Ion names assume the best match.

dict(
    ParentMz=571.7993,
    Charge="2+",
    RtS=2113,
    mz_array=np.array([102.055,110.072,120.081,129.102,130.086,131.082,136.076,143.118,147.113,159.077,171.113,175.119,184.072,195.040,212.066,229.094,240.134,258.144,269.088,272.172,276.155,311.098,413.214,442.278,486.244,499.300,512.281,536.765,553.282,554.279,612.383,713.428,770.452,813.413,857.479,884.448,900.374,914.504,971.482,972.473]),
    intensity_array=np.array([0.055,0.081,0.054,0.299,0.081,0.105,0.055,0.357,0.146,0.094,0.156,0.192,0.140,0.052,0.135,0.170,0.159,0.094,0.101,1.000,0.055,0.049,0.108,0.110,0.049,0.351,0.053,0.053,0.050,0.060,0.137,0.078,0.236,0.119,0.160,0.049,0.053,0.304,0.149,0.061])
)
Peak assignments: [(175.119, "y1"), (212.066, "b2-NH3"), (229.094, "b2"), (269.088, "b3-NH3"), (442.278, "y4"), (499.300, "y5"), (612.383, "y6"), (713.428, "y7"), (770.452, "y8"), (857.479, "y9"), (914.504, "y10")]
Interpretation: NNGSGTLGPGLR - high, 99%
Modifications: none
Elemental formula: C46H79N17O17
Precursor error: +0.1 ppm
Cleavages seen: 8 of 11
Measured neutral mass: 1141.584 Da

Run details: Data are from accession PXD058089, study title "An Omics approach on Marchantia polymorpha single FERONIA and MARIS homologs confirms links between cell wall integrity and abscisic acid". Organism(s): Marchantia polymorpha. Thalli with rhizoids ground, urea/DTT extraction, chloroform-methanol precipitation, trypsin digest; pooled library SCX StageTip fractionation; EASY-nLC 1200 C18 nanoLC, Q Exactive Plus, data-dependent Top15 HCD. Sample conditions: run type: fraction series; material: thallus with rhizoids; pooled conditions: Tak-1, Tak-2, Mpfer-1, Mpmri-1; extract: strong cation exchange fractionation; fraction: SCX fraction 7. Peptides were produced with trypsin as the protease. Instrument and fragmentation method: Q Exactive Plus, HCD.